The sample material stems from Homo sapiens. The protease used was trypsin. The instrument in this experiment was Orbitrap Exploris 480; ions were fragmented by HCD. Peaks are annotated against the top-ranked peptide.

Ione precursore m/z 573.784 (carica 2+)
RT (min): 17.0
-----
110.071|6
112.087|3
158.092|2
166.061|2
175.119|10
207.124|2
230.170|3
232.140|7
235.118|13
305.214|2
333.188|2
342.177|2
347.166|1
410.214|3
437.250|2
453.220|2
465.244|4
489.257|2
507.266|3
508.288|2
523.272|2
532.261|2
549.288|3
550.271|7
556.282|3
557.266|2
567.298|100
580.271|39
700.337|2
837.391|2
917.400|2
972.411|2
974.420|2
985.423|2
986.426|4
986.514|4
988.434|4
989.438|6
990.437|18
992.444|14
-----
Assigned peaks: 175.119 y1 +R; 232.140 y2 +G; 333.188 y3 +T; 567.298 y5 +PH; 465.244 b1 +(tmtpro)-C(cam); 580.271 b2 +D; 158.092 y1-NH3; 453.220 y4-NH3; 549.288 y5-H2O; 550.271 y5-NH3; 437.250 a1; 207.124 int PH-CO; 235.118 int PH; 110.071 imm(H); 112.087 imm(R-NH3); 305.214 tag ion
Candidate: (tmtpro)-C(cam)DPHTGR (prob. 98%)
Modifications: a TMTpro tag on the N-terminus and carbamidomethylation on C1 | Chemical formula: C40[13C]7H76N14[15N]2O15S | Share of listed intensity explained: 70% | Precursor neutral mass: 1145.553 Da